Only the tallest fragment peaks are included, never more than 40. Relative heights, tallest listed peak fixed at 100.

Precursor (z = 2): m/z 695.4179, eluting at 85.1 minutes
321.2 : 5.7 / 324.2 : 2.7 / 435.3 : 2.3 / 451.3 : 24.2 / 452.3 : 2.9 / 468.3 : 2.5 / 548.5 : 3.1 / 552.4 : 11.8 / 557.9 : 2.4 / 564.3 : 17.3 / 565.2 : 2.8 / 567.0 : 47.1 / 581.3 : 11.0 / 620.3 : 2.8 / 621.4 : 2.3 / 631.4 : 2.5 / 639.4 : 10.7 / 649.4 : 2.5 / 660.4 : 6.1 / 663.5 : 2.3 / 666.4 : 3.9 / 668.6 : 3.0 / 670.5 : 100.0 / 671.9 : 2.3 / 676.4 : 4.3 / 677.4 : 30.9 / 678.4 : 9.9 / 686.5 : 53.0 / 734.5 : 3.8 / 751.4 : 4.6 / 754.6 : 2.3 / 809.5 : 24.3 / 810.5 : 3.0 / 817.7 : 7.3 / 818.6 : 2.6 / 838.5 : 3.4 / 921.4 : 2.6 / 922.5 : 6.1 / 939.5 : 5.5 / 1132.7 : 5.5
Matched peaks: 451.3 -> y1, 552.4 -> y2, 639.4 -> y3, 809.5 -> y5, 1132.7 -> y8, 567.0 -> y8(2+), 631.4 -> y9(2+), 468.3 -> b4, 581.3 -> b5, 751.4 -> b7, 838.5 -> b8, 939.5 -> b9, 564.3 -> b5-NH3, 676.4 -> b6-H2O, 677.4 -> b6-NH3, 734.5 -> b7-NH3, 921.4 -> b9-H2O, 666.4 -> a6, 686.5 -> precursor-H2O(2+), 452.3 -> y1+i, 565.2 -> b5-NH3+i
Leading candidate: QEPLLIGSTK(tmtpro)
Reliability: almost certain
Chemical formula: C56[13C]7H109N13[15N]2O19
Calculated monoisotopic mass: 1388.8200 Da
Mass error: +0.9 ppm
Protein: Fatty acid synthase (FASN, P49327)
Location: 317-326
Species: Homo sapiens
Precursor neutral mass: 1388.821 Da

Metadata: Species sampled: Homo sapiens. Conditions of this sample: strain: HEK293; material: streptavidin pulldown of cell lysate; extract: biotinylated proteins (BASU proximity labelling, streptavidin enrichment); mixed conditions: ZIKV sfRNA-BoxB or control RNA motif, Zika virus or mock infection. The protease used was trypsin. These are CID spectra acquired on Q Exactive HF. Fragment m/z values are accurate only to about 0.5.